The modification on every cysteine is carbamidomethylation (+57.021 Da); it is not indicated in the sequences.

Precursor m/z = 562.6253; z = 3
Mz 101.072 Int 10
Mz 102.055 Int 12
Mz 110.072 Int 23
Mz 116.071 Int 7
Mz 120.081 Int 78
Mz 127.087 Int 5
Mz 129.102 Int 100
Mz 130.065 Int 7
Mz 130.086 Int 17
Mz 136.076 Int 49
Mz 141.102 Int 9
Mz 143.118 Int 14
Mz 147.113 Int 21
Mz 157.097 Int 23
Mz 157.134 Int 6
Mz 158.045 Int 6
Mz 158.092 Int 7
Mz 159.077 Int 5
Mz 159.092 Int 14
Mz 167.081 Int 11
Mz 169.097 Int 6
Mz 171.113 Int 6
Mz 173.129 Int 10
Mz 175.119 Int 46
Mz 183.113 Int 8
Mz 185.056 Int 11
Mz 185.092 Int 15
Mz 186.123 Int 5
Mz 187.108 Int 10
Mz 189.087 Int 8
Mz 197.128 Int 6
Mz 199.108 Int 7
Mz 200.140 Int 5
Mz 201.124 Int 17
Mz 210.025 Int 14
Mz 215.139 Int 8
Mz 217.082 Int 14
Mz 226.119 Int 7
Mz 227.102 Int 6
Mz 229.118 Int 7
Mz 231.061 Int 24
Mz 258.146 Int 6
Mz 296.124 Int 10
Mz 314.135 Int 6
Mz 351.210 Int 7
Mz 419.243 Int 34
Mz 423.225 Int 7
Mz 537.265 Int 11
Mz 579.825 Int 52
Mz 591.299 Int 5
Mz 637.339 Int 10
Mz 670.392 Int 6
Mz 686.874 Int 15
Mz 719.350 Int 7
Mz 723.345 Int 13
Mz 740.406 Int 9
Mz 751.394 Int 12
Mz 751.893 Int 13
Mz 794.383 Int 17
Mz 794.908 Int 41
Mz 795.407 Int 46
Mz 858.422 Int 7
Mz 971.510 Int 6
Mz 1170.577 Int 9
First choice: PSEVDGLLRQGDMLR (99%)
Modifications: none
Formula: C70H120N22O24S
Error: -1.5 ppm
Bonds covered: 8 of 14
Explained peaks:
Mz 101.072 Int 10 = imm. Q
Mz 102.055 Int 12 = imm. E
Mz 110.072 Int 23 = ?
Mz 116.071 Int 7 = ?
Mz 120.081 Int 78 = ?
Mz 127.087 Int 5 = ?
Mz 129.102 Int 100 = ?
Mz 130.065 Int 7 = ?
Mz 130.086 Int 17 = ?
Mz 136.076 Int 49 = ?
Mz 141.102 Int 9 = ?
Mz 143.118 Int 14 = ?
Mz 147.113 Int 21 = ?
Mz 157.097 Int 23 = a2
Mz 157.134 Int 6 = ?
Mz 158.045 Int 6 = ?
Mz 158.092 Int 7 = y1-NH3
Mz 159.077 Int 5 = ?
Mz 159.092 Int 14 = ?
Mz 167.081 Int 11 = b2-H2O
Mz 169.097 Int 6 = ?
Mz 171.113 Int 6 = ?
Mz 173.129 Int 10 = ?
Mz 175.119 Int 46 = y1
Mz 183.113 Int 8 = ?
Mz 185.056 Int 11 = ?
Mz 185.092 Int 15 = b2
Mz 186.123 Int 5 = ?
Mz 187.108 Int 10 = ?
Mz 189.087 Int 8 = ?
Mz 197.128 Int 6 = ?
Mz 199.108 Int 7 = ?
Mz 200.140 Int 5 = ?
Mz 201.124 Int 17 = ?
Mz 210.025 Int 14 = ?
Mz 215.139 Int 8 = ?
Mz 217.082 Int 14 = ?
Mz 226.119 Int 7 = ?
Mz 227.102 Int 6 = ?
Mz 229.118 Int 7 = ?
Mz 231.061 Int 24 = ?
Mz 258.146 Int 6 = ?
Mz 296.124 Int 10 = b3-H2O
Mz 314.135 Int 6 = b3
Mz 351.210 Int 7 = ?
Mz 419.243 Int 34 = y3
Mz 423.225 Int 7 = ?
Mz 537.265 Int 11 = ?
Mz 579.825 Int 52 = y10++
Mz 591.299 Int 5 = ?
Mz 637.339 Int 10 = y11++
Mz 670.392 Int 6 = ?
Mz 686.874 Int 15 = y12++
Mz 719.350 Int 7 = y6
Mz 723.345 Int 13 = ?
Mz 740.406 Int 9 = ?
Mz 751.394 Int 12 = y13++
Mz 751.893 Int 13 = y13++ iso1
Mz 794.383 Int 17 = ?
Mz 794.908 Int 41 = y14++
Mz 795.407 Int 46 = y14++ iso1
Mz 858.422 Int 7 = y7-NH3
Mz 971.510 Int 6 = y8-NH3
Mz 1170.577 Int 9 = ?

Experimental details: Derived from Homo sapiens. Sample conditions: material: peripheral blood mononuclear cells; treatment: inflammatory stimulation; extract: nuclear proteins; method: Q Exactive LC-MS/MS. Acquired with HCD fragmentation.